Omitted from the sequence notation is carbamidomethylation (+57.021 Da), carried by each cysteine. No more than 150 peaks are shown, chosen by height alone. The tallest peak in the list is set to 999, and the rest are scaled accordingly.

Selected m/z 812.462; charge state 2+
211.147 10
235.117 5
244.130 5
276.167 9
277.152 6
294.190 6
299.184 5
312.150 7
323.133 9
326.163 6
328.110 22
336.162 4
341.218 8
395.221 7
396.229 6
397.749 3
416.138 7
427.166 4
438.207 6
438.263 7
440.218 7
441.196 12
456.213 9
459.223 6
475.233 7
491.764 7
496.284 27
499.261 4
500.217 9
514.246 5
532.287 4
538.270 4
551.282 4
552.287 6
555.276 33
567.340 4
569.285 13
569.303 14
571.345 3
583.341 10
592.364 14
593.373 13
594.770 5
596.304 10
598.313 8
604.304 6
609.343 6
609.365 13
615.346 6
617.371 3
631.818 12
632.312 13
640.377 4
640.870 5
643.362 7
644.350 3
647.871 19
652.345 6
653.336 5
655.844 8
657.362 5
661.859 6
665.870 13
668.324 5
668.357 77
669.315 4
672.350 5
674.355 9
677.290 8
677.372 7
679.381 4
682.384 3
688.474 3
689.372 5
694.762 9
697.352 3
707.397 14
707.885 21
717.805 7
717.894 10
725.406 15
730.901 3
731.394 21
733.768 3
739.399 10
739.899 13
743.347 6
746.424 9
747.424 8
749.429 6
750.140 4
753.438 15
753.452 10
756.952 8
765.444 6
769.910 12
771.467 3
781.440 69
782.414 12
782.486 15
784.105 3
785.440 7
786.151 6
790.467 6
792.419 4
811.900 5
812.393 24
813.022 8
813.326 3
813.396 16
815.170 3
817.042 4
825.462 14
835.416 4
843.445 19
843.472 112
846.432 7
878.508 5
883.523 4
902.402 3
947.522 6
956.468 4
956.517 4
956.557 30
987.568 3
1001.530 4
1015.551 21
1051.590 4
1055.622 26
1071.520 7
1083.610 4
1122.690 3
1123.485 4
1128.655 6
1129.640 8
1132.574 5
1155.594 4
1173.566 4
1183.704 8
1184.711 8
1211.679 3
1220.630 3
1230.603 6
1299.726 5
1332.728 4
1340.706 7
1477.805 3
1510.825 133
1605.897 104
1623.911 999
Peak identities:
| m/z | ion |
|---|---|
| 211.147 | b2 |
| 277.152 | y2-NH3 |
| 395.221 | y3 |
| 441.196 | b4 |
| 496.284 | y4 |
| 551.282 | b5-H2O |
| 555.276 | int. PDDKV |
| 569.285 | b5 |
| 592.364 | y10²⁺ |
| 609.365 | y5 |
| 615.346 | b11²⁺ |
| 640.870 | y11-H2O²⁺ |
| 657.362 | b12-NH3²⁺ |
| 665.870 | b12²⁺ |
| 668.357 | b6 |
| 707.397 | y12²⁺ |
| 730.901 | b13-NH3²⁺ |
| 739.399 | b13²⁺ |
| 739.899 | b13²⁺ 13C |
| 746.424 | y6 |
| 747.424 | y6 13C |
| 753.452 | a7 |
| 781.440 | b7 |
| 825.462 | y7-H2O |
| 843.472 | y7 |
| 878.508 | b8 |
| 956.557 | y8 |
| 1015.551 | b9 |
| 1055.622 | y9 |
| 1128.655 | b10 |
| 1183.704 | y10 |
| 1184.711 | y10 13C |
| 1211.679 | b11-H2O |
| 1477.805 | b13 |
| 1510.825 | y13 |
| 1623.911 | parent |
Proposed peptides: {"LPDDKVIPHLTTFK": "99%"}
Chemical formula: C76H122N18O21
Calculated monoisotopic mass: 1622.9032 Da
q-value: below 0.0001
Precursor neutral mass: 1622.909 Da
Stretches of unproven order: none

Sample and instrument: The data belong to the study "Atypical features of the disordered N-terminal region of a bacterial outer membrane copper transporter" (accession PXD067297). organism=Caulobacter vibrioides NA1000. The sample: strain: NA1000; medium: PYE. Enzyme used for proteolysis: trypsin. Which instrument? timsTOF Pro.